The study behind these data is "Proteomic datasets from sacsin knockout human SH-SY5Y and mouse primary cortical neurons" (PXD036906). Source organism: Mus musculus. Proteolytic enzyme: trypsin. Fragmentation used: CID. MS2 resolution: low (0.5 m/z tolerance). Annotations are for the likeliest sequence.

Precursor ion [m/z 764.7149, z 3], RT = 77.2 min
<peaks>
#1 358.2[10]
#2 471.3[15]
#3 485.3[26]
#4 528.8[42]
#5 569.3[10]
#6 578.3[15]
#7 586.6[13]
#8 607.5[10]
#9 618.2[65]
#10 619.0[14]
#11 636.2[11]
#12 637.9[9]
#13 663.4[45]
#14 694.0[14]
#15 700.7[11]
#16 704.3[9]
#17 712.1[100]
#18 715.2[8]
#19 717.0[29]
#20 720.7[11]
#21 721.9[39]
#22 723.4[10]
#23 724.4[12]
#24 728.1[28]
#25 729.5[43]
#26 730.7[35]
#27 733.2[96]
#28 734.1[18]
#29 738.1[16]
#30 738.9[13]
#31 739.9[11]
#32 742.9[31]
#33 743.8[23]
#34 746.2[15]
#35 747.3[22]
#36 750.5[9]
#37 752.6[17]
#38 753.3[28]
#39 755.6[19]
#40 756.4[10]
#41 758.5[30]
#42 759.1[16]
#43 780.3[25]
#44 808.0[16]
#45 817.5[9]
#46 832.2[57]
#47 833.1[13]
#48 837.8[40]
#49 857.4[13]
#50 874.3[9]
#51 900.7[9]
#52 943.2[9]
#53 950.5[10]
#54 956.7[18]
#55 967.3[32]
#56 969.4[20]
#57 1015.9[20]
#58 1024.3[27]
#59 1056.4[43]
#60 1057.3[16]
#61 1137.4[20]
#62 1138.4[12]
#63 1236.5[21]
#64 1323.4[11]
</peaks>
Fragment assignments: {"485.3": "y9++", "528.8": "y10++", "569.3": "y11-H2O++ or b8++", "578.3": "y11++", "618.2": "y6+", "619.0": "y6+ isotope", "636.2": "b3+", "663.4": "y13++", "720.7": "y14++", "721.9": "b11-H2O++", "730.7": "b11++", "733.2": "y7+", "734.1": "y7+ isotope", "780.3": "b12++", "832.2": "y8+", "833.1": "y8+ isotope", "837.8": "b13++", "857.4": "b14-H2O++", "900.7": "b15-H2O++", "950.5": "y18++ or b16-H2O++", "967.3": "b6+", "969.4": "y9+", "1015.9": "b17++", "1024.3": "b7+", "1056.4": "y10+", "1057.3": "y10+ isotope", "1137.4": "b8+", "1138.4": "b8+ isotope", "1236.5": "b9+", "1323.4": "b10+"}
Best candidate: [TMT6plex]-YNESEDGLVSHVDGSVISR
ID confidence: 0.99
Mods: a TMT 6/10/11-plex tag on the N-terminus | Elemental formula: C94[13C]4H155N26[15N]O36 | Explained intensity: 56% | Cleavages seen: 11 of 18